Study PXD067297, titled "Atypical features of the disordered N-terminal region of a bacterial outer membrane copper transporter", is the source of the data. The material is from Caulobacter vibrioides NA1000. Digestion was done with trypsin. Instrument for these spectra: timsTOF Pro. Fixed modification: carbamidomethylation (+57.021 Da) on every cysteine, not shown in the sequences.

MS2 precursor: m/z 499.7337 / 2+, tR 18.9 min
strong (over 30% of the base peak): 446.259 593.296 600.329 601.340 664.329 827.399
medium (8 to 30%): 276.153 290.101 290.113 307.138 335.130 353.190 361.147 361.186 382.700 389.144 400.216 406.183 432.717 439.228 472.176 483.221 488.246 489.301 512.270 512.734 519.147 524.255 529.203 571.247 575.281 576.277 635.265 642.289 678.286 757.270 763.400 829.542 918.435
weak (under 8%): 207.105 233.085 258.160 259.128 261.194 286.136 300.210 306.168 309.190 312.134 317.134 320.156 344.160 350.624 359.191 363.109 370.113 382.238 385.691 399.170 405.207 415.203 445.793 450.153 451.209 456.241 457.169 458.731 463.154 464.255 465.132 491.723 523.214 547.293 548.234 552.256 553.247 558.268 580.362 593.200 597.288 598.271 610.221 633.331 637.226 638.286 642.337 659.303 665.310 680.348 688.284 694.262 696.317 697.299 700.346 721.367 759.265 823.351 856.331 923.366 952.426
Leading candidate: GNYAM[+15.9949]GLKE - secure, 99%
Modified residues: oxidation on M5
Elemental formula: C42H67N11O15S
Mass error: -1.0 ppm
Bond coverage: 6 of 8
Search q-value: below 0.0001
Protein: Large ribosomal subunit protein uL5 (rplE, B8H4E6)
Residues: 132-140
Protein's organism: Caulobacter vibrioides
Neutral mass: 997.453 Da
Peptide ends: one end was not made by the enzyme
Stretches of unproven order: G1-N2, K8-E9
Peak assignments: y2-NH3 259.128 | y2 276.153 | a3 307.138 | b3 335.130 | b4-NH3 389.144 | y4 446.259 | y5-H2O 575.281 | y5-NH3 576.277 | b6-NH3 593.200 | y5 593.296 | y6-CH4SO 600.329 | b6 610.221 | y6 664.329 | y7 827.399